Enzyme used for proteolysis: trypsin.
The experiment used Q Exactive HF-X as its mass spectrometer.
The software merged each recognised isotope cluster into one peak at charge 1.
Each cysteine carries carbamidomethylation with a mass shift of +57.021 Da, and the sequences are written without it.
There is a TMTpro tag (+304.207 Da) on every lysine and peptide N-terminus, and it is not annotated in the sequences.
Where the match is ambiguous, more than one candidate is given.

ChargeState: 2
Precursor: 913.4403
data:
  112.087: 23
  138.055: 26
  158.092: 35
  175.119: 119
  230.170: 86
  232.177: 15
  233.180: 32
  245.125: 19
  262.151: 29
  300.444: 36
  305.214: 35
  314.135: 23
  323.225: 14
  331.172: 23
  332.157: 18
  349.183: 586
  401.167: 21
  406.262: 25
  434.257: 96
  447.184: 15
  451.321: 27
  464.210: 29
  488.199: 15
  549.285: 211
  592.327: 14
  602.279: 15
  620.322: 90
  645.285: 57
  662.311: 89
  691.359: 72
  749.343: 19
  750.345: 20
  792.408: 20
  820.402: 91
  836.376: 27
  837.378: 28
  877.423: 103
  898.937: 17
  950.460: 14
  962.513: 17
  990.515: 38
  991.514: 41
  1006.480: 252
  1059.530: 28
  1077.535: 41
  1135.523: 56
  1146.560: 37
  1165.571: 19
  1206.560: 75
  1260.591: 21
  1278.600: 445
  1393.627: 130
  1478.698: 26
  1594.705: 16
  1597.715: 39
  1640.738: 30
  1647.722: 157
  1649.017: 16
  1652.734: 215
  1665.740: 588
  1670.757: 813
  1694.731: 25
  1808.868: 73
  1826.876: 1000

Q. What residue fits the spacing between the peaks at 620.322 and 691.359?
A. Subtraction gives 71.037, which matches the residue mass of alanine (A) (71.037).

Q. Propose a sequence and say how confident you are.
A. EDAAEGLSSPTDSSR, 0.99

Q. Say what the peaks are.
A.
mz,ion
175.12,y1
262.15,y2
349.18,y3
464.21,y4
662.31,y6
749.34,y7
836.38,y8
1006.48,y10
1135.52,y11
1206.56,y12
434.26,b1
549.29,b2
620.32,b3
691.36,b4
820.40,b5
877.42,b6
990.52,b7
1077.54,b8
158.09,y1-NH3
245.13,y2-NH3
331.17,y3-H2O
332.16,y3-NH3
447.18,y4-NH3
645.29,y6-NH3
1059.53,b8-H2O
1146.56,b9-H2O
406.26,a1
592.33,a3
792.41,a5
962.51,a7
314.14,int PTD
401.17,int SPTD
488.20,int PTDSS
112.09,imm R-NH3
305.21,intact tag
837.38,y8 iso1
991.51,b7 iso1

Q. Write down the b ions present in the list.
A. b1, b2, b3, b4, b5, b6, b7 and b8.

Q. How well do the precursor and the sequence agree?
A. The expected m/z is 913.4404, making the error -0.1 ppm.